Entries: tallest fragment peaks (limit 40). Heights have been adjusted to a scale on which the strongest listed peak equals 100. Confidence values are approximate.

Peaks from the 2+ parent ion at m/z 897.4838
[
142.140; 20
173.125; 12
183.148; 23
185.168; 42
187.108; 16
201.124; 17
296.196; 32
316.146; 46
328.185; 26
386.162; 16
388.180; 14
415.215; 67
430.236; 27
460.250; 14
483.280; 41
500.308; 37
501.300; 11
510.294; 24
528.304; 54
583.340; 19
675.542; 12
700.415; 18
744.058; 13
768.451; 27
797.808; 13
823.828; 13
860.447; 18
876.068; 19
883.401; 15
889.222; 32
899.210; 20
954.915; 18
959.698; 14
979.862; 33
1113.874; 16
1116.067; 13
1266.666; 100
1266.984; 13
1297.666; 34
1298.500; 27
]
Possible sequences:
#1 TVDVLPDGVEPLVVEGR 0.90
Calculated monoisotopic mass: 1792.9571 Da
Matched intensity: 39%
Cleavages seen: 5 of 16
From protein: Zonadhesin (ZAN, A0A9L0S0J2)
Location: 2115-2131
Organism: Equus caballus
Observed mass: 1792.953 Da
Stretches of unproven order: T1-V2, P6-V13, V14-R17
Assigned peaks: [(460.250, "y(4)+"), (1266.666, "y(12)+"), (201.124, "b(2)+ +TV"), (316.146, "b(3)+ +D"), (415.215, "b(4)+ +V"), (528.304, "b(5)+ +L"), (510.294, "b(5)-H2O+"), (173.125, "a(2)+"), (500.308, "a(5)+"), (328.185, "internal-DVL")]

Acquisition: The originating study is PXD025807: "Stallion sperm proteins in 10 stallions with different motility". This one is from Equus caballus. Recorded for this sample: material: spermatozoa; method: reversed-phase UHPLC, positive ESI, Q-TOF, auto MS/MS, label-free. For digestion, trypsin was used. Fragmentation technique: CID.